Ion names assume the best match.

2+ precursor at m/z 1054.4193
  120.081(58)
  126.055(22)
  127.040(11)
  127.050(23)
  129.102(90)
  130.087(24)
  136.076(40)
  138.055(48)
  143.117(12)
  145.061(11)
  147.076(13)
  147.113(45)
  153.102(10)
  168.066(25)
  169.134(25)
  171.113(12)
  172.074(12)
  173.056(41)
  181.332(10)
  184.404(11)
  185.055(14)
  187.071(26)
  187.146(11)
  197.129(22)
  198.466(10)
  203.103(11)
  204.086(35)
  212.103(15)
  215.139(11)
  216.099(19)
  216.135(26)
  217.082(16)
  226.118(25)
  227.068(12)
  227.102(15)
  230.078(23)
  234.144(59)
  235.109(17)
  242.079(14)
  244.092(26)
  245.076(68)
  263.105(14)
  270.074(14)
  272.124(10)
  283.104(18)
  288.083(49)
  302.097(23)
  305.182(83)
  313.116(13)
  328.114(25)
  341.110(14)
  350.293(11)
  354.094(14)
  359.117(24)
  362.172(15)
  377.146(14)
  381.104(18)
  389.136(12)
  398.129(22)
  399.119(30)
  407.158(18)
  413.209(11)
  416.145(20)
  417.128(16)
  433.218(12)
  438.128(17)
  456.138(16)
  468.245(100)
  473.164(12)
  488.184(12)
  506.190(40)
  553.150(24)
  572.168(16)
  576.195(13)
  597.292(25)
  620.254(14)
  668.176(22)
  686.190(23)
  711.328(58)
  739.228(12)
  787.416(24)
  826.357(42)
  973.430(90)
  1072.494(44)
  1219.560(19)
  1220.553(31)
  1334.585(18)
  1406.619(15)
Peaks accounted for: 147.113 y1 +K | 234.144 y2 +S | 305.182 y3 +A | 468.245 y4 +Y | 597.292 y5 +E | 711.328 y6 +N | 826.357 y7 +D | 973.430 y8 +F | 1072.494 y9 +V | 1219.560 y10 +F | 1334.585 y11 +D | 173.056 b2 +GD | 288.083 b3 +D | 417.128 b4 +E | 129.102 y1-H2O | 130.087 y1-NH3 | 216.135 y2-H2O | 270.074 b3-H2O | 399.119 b4-H2O | 456.138 b5-H2O | 686.190 b7-NH3 | 145.061 a2 | 187.071 internal-EG | 216.099 internal-NE-CO | 217.082 internal-DE-CO | 227.068 internal-DE-H2O | 230.078 internal-ND | 235.109 internal-YA | 244.092 internal-NE | 245.076 internal-DE | 263.105 internal-DF | 302.097 internal-DEG | 341.110 internal-DNE-H2O | 359.117 internal-DNE | 362.172 internal-DFV | 377.146 internal-FDN | 407.158 internal-NEY | 506.190 internal-FDNE | 120.081 Imm-F | 136.076 Imm-Y
Top candidate: GDDEGNDADFVFDNEYASK [confident, 99%]
Matched intensity: 63%
Cleavages seen: 14 of 18
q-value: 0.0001
Specificity: one end was not made by the enzyme
Stretches of unproven order: G1-D2, G5-A8

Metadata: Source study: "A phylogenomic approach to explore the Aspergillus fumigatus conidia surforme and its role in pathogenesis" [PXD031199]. Experimental condition: material: conidial surface peptides (trypsin shaving); medium: potato dextrose agar. Enzyme: trypsin. The data come from Q Exactive HF.